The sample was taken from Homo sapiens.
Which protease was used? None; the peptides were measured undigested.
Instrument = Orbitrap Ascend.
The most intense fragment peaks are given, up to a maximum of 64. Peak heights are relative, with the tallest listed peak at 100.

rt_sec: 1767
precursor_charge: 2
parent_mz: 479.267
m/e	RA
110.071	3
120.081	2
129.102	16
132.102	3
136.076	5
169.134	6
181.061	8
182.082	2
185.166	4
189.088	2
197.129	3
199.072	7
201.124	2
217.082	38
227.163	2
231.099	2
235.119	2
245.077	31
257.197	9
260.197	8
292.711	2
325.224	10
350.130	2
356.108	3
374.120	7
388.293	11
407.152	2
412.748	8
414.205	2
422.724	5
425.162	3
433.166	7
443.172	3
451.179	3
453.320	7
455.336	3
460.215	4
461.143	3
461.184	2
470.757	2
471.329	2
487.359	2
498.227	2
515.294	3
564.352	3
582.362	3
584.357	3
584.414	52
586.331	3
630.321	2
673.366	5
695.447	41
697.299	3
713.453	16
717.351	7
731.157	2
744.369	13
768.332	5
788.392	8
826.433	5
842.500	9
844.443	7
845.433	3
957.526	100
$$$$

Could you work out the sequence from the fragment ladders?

The neutral mass of the precursor (m/z 479.267, 2+) is 956.519 Da.

y ladder, read from the C-terminal end, beginning with water plus a proton (19.018):
y1 132.102: +113.084 = L/I
y2 260.197: +128.095 = K
y3 388.293: +128.096 = K
y4 487.359: +99.066 = V
y5 584.414: +97.055 = P
y6 713.453: +129.039 = E
y7 842.500: +129.047 = E
Gap between the last y ion and the whole peptide (MH+): 115.03 = D

b series, reading in from the N-terminus, initial value a proton (1.007):
b2 245.077: +244.070 = a gap consistent with D + E, or M(+15.99) + P
b3 374.120: +129.043 = E
b? 826.433: +452.313 = a gap, not read here
Step from the final b ion to the whole peptide (MH+ - H2O): 113.08 = L/I

The matched sequence, DEEPVKKL, has a theoretical mass of 956.518 Da. Caveat: nothing in these steps tells L from I.

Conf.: 99%
Assigned peaks: y(1) at 132.102 | y(2) at 260.197 | y(3) at 388.293 | y(4) at 487.359 | y(5) at 584.414 | y(5)^2 at 292.711 | y(6) at 713.453 | y(7) at 842.500 | b(2) at 245.077 | b(3) at 374.120 | b(7) at 826.433 | y(6)-H2O at 695.447 | y(7)-H2O^2 at 412.748 | b(3)-H2O at 356.108 | a(2) at 217.082 | p-NH3^2 at 470.757 | p at 957.526 | internal PV-CO at 169.134 | internal PV at 197.129 | internal KK at 257.197 | internal PVK at 325.224 | internal PVKK at 453.320